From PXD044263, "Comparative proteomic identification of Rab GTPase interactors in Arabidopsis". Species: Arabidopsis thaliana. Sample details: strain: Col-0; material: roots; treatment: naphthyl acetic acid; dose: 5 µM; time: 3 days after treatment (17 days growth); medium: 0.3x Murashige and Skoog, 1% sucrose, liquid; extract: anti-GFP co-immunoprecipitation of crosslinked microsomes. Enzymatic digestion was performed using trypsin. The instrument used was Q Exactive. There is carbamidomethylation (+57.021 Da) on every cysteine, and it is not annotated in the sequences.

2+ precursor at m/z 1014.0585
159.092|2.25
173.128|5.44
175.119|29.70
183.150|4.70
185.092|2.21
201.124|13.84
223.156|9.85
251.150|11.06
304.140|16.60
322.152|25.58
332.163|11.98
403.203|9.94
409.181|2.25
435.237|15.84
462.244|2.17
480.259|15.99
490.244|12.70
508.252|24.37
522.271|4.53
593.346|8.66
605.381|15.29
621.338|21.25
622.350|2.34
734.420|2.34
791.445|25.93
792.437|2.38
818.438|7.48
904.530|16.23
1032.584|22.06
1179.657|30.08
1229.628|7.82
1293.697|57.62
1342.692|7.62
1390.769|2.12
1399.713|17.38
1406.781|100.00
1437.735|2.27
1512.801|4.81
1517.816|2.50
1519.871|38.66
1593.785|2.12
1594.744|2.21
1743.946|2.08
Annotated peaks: 1406.781 is y12, 1293.697 is b12, 1519.871 is y13, 1179.657 is y10, 175.119 is y1, 791.445 is y7, 322.152 is int(PSH), 508.252 is b5, 1032.584 is y9, 621.338 is b6, 304.140 is int(PSH-H2O), 904.530 is y8, 480.259 is a5, 435.237 is int(PSHI), 605.381 is y5, 490.244 is b5-H2O, 251.150 is int(HI), 223.156 is int(HI-CO), 593.346 is a6, 734.420 is b7, 409.181 is int(SPSH), 185.092 is int(SP), 1743.946 is y15
Possible peptides:
  VSPSHILNFQLGEAFIVR 99%
Modified residues: none
Precursor mass error: +1.2 ppm
Explained intensity: 81%
Neutral mass: 2026.102 Da